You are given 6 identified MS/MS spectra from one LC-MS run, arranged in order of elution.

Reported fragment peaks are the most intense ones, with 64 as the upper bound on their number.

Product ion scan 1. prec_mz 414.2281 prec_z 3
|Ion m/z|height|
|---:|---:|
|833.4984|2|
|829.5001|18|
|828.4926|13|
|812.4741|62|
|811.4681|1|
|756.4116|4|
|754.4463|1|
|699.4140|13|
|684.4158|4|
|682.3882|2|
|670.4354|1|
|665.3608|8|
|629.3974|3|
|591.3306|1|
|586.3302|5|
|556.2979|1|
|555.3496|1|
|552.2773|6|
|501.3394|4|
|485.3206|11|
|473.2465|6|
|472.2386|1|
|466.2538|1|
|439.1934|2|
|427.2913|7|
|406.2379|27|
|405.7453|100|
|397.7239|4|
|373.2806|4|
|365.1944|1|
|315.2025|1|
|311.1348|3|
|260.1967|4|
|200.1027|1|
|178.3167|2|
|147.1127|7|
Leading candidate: RKPASIYDYK (confidence 90%)
Annotation: y1 (147.1127); b8++ (466.2538); c9++ (556.2979); c6 (670.4354); c7 (833.4984)

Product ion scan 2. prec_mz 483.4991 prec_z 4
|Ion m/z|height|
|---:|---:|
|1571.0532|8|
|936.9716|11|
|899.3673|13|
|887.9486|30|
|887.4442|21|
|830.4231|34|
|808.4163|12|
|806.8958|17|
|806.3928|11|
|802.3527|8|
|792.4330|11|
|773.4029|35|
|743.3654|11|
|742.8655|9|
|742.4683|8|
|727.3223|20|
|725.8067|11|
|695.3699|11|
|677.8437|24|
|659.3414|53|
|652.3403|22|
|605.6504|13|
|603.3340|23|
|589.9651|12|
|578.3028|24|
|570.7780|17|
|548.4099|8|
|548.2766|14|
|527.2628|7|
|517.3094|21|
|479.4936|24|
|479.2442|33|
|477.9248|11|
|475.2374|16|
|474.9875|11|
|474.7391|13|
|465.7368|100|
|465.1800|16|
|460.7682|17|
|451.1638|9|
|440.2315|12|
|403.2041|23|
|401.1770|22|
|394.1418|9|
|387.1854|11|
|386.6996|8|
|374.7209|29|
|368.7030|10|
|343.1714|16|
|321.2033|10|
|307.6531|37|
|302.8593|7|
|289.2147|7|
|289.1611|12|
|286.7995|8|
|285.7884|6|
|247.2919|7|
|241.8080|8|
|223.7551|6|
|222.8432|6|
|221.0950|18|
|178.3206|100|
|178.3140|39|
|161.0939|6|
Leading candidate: FRQETIKIDGEPNNGGR (confidence 99%)
Annotation: y3 (289.1611); y6++ (307.6531); c2 (321.2033); z4 (387.1854); y4 (403.2041); c7++ (460.7682); c12+++ (477.9248); p-NH3++++ (479.2442); p-NH3++++ isotope (479.4936); c8++ (517.3094); b14+++ (548.2766); z11++ (570.7780); c4 (578.3028); z16+++ (589.9651); c10++ (603.3340); b11++ (659.3414); z13++ (677.8437); z7 (727.3223); c13++ (773.4029); c6 (792.4330); z15++ (806.3928); z15++ isotope (806.8958); c14++ (830.4231); c16++ (887.4442); c16++ isotope (887.9486); z9 (899.3673)

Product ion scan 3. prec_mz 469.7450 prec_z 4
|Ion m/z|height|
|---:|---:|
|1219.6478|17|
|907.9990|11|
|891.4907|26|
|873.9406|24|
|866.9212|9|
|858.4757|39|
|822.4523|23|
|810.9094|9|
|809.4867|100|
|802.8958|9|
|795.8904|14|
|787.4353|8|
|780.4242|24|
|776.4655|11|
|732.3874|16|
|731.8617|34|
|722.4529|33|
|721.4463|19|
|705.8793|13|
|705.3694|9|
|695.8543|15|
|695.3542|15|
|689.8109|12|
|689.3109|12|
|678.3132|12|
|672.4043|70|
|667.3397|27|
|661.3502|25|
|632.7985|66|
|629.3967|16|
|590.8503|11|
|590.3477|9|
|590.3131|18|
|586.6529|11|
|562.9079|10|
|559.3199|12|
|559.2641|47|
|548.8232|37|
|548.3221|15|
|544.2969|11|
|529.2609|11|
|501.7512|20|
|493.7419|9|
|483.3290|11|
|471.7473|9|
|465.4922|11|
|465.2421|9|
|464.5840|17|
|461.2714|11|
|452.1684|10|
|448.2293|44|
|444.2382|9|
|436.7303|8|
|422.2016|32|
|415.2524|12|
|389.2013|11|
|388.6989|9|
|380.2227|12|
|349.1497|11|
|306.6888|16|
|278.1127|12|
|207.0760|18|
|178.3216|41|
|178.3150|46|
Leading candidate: KQLLEFDDVNNEQRK (confidence 99%)
Annotation: b5++ (306.6888); b6++ (380.2227); z3 (415.2524); y10+++ (422.2016); y7++ (444.2382); p-H2O++++ (465.2421); p-NH3++++ (465.4922); b4 (483.3290); z8++ (493.7419); y8++ (501.7512); z4 (544.2969); y9++ (559.2641); c5 (629.3967); y10++ (632.7985); c11++ (667.3397); z11++ (689.3109); z11++ isotope (689.8109); c12++ (731.8617); c6 (776.4655); c13++ (795.8904); c14++ (873.9406); c7 (891.4907)

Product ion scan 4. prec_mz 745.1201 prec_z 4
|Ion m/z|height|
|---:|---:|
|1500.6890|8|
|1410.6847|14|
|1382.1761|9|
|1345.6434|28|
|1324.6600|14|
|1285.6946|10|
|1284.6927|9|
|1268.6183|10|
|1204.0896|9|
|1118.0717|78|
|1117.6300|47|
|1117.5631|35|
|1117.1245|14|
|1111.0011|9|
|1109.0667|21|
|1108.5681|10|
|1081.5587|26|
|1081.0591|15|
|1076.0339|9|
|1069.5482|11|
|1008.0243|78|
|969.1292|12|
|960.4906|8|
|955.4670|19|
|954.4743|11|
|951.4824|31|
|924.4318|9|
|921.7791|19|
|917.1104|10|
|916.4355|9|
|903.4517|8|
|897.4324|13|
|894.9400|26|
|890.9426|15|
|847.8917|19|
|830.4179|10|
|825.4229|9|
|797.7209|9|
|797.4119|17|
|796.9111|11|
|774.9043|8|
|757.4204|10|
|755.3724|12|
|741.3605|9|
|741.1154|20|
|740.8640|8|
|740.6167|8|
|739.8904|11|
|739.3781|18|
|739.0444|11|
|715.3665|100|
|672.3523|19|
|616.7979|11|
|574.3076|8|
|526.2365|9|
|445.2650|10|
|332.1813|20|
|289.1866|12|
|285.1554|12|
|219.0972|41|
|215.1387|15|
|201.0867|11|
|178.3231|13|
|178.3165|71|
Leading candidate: TLGYPVLEVSAHHGNGMEQLQQQLDGR (confidence 99%)
Annotation: b2 (215.1387); c3 (289.1866); c14++ (739.8904); p-H2O++++ (740.6167); p-NH3++++ (740.8640); p-NH3++++ isotope (741.1154); p-NH3++++ 2nd isotope (741.3605); c15++ (796.9111); c15++ isotope (797.4119); c16++ (825.4229); z15++ (847.8917); c17++ (890.9426); z24+++ (897.4324); y25+++ (921.7791); y16++ (924.4318); c18++ (955.4670); z9 (1069.5482); c20++ (1076.0339); c22++ (1204.0896); c12 (1284.6927); c12 isotope (1285.6946); c24++ (1324.6600); y11 (1345.6434); y25++ (1382.1761); c26++ (1410.6847); z13 (1500.6890)

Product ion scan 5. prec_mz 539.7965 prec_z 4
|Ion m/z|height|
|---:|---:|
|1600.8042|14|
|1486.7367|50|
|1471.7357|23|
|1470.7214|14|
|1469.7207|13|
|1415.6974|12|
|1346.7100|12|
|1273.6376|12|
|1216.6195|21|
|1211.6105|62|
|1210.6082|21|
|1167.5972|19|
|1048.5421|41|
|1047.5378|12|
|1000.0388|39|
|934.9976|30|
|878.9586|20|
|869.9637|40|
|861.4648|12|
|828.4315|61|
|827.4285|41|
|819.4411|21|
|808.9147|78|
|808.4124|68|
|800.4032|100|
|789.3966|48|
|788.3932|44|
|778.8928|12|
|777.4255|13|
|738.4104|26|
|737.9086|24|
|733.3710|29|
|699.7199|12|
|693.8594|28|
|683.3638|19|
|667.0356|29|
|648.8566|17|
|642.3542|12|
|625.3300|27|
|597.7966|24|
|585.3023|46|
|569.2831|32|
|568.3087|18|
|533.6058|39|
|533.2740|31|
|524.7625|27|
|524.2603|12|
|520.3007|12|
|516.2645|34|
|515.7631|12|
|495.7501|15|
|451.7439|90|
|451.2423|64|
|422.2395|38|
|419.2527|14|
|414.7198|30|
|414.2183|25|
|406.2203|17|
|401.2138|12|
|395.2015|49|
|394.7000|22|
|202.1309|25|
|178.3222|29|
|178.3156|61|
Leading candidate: ASLLDSEKLISGDKYTFIR (confidence 99%)
Annotation: z3 (419.2527); z4 (520.3007); z11++ (648.8566); c18+++ (667.0356); z5 (683.3638); c7 (733.3710); c14++ (737.9086); c14++ isotope (738.4104); z13++ (777.4255); c15++ (819.4411); c8 (861.4648); c16++ (869.9637); c18++ (1000.0388); c13 (1346.7100)
Further peaks fit a co-eluting peptide: QTPGAIGYIEYGFAK, charge 3, m/z 538.94; its peaks: y4 (422.2395); b6 (568.3087); y5 (585.3023); b7 (625.3300); b8 (788.3932); y7 (827.4285)

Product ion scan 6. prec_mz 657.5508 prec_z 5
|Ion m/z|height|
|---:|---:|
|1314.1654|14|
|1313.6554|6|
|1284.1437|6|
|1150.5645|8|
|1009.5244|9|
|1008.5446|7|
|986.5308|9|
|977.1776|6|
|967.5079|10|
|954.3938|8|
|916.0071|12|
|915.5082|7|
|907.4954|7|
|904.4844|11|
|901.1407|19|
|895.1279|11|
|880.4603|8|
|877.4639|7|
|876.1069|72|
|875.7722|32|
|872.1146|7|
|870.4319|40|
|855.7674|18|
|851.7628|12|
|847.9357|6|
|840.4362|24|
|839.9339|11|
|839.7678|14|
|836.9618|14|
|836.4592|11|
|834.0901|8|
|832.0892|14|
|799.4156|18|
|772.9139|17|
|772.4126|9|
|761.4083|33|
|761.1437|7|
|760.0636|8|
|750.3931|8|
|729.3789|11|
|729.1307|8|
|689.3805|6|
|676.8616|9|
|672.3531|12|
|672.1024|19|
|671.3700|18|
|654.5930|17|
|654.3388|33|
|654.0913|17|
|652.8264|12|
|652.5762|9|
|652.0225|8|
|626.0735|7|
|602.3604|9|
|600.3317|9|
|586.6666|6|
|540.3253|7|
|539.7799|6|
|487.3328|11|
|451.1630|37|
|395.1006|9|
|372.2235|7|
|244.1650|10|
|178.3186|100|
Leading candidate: KNKVDIYETPFDNLHVITATAELADLQPK (confidence 90%)
Annotation: y2 (244.1650); y3 (372.2235); c4 (487.3328); y5 (600.3317); c5 (602.3604); y6-NH3 (654.3388); y6 (671.3700); c11++ (676.8616); z21+++ (760.0636); b22+++ (834.0901); c22+++ (839.7678); c14++ (847.9357); c23+++ (877.4639); z24+++ (895.1279); c24+++ (901.1407); y9-NH3 (967.5079); c26+++ (977.1776)

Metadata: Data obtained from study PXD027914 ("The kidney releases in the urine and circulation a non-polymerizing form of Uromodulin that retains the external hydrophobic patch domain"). Sample conditions: organism: Homo sapiens; method: Orbitrap Fusion Lumos, trypsin digest, EThcD. enzyme=trypsin. Fragmentation | EThcD.